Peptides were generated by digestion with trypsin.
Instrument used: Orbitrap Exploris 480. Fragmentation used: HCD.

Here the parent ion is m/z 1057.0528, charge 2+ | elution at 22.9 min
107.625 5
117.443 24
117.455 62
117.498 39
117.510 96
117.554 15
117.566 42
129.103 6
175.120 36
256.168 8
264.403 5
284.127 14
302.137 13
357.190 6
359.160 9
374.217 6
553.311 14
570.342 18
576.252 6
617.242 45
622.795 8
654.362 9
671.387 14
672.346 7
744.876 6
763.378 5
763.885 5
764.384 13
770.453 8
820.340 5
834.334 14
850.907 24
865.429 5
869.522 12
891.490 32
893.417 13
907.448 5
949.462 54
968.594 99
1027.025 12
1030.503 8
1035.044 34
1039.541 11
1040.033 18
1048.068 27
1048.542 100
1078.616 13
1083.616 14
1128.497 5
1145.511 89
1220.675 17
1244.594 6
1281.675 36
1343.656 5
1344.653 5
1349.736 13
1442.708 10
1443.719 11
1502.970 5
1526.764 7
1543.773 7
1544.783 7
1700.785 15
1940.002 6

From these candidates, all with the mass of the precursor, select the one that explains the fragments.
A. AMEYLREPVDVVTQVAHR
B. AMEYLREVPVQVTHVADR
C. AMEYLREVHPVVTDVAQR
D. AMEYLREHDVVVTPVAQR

(D)

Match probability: 0.99
Fragment ions:
* 175.12 = y1 +R
* 374.22 = y3 +AQ
* 570.34 = y5 +PV
* 671.39 = y6 +T
* 770.45 = y7 +V
* 869.52 = y8 +V
* 968.59 = y9 +V
* 1083.62 = y10 +D
* 1220.68 = y11 +H
* 1349.74 = y12 +E
* 891.49 = y15^2+ +YLR
* 764.38 = b6
* 893.42 = b7 +E
* 1030.50 = b8 +H
* 1145.51 = b9 +D
* 1244.59 = b10 +V
* 622.80 = b10^2+
* 1343.66 = b11 +V
* 1442.71 = b12 +V
* 1543.77 = b13 +T
* 357.19 = y3-NH3
* 553.31 = y5-NH3
* 654.36 = y6-NH3
* 1128.50 = b9-NH3
* 1526.76 = b13-NH3
* 763.38 = b13-H2O^2+
* 763.89 = b13-NH3^2+
* 865.43 = a7
* 1048.07 = prec-H2O^2+
* 1048.54 = prec-NH3^2+
* 1344.65 = b11 13C
* 1443.72 = b12 13C
* 1544.78 = b13 13C